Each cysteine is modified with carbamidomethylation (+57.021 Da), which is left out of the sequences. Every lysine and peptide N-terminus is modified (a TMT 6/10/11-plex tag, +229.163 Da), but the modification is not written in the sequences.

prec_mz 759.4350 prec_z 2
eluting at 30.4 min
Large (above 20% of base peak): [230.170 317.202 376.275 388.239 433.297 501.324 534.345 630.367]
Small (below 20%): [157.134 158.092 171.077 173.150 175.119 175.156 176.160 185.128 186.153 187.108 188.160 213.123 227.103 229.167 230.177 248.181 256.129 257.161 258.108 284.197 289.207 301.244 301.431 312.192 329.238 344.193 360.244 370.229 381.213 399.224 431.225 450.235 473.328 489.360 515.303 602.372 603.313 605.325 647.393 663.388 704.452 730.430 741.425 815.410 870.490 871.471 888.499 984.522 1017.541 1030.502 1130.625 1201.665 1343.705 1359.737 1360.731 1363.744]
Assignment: SALEQPETGK
Match probability: 0.99
PTMs: only the fixed ones; Formula: C60[13C]8H114N14[15N]2O22; From protein: Zinc finger CCCH domain-containing protein 4 (Zc3h4, Q6ZPZ3); Residues: 1195-1204; Protein's organism: Mus musculus; Residues the ladder does not order: Q5-P6
Marked peaks:
- y1+, 376.275
- y2+, 433.297
- y3+, 534.345
- y4+, 663.388
- y6+, 888.499
- y7+, 1017.541
- y8+, 1130.625
- y9+, 1201.665
- b1+, 317.202
- b2+, 388.239
- b3+, 501.324
- b4+, 630.367
- b7+, 984.522
- y6-H2O+, 870.490
- y6-NH3+, 871.471
- b2-H2O+, 370.229
- a1+, 289.207
- a2+, 360.244
- a3+, 473.328
- a4+, 602.372
- internal AL-CO, 157.134
- internal AL, 185.128
- internal PE, 227.103
- internal EQ, 258.108
- cleaved tag, 230.170
Likely co-fragmented peptide: VGENADSQIK [z=2] - y2+ 489.360, b3+ 515.303, y4+ 704.452, b6+ 815.410, b8+ 1030.502

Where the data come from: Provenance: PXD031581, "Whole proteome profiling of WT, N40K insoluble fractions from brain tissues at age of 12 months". Sample from Mus musculus. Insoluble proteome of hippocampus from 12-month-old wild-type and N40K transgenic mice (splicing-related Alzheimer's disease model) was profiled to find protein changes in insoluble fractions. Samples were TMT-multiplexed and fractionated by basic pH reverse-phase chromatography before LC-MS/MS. Recorded for this sample: run type: fraction series; material: hippocampus; time: 12 months of age; extract: RIPA-insoluble fraction (8 M urea, 2% SDS); tmt mix: wild type and N40K transgenic; fraction: 33. The digest was prepared with trypsin. Instrument: Q Exactive HF, HCD.